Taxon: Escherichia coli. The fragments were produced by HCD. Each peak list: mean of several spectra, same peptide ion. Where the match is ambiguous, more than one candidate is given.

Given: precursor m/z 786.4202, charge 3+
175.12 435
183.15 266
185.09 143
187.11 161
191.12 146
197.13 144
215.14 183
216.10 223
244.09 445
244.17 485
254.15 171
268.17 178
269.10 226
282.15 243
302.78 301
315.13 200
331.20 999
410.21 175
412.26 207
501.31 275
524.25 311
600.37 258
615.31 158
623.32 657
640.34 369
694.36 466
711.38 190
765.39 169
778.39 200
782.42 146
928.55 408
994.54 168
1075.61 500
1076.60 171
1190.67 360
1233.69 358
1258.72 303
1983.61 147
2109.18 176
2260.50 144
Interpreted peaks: internal-SP (185.09); internal-VS (187.11); internal-SQ (216.10); internal-QD (244.09); y2 (244.17); b2-NH3 (282.15); internal-AQD (315.13); y3 (331.20); b3-NH3 (410.21); y4-H2O (412.26); y5 (501.31); b4-NH3 (524.25); y6 (600.37); b5-NH3 (623.32); b5 (640.34); b6-NH3 (694.36); b6 (711.38); b7-NH3 (765.39); b7 (782.42); y9 (928.55); y10 (1075.61); y10 iso1 (1076.60); y12 (1233.69)
Candidate: [Carbamidomethyl]-QLQNVAAQDVSAFSQIVAVSPK
Probability correct: 0.90
Share of listed intensity explained: 67% | Backbone bonds with an ion: 10 of 21 | Source protein: HTH-type transcriptional regulatory protein TyrR (tyrR, P07604) | Taxon: Escherichia coli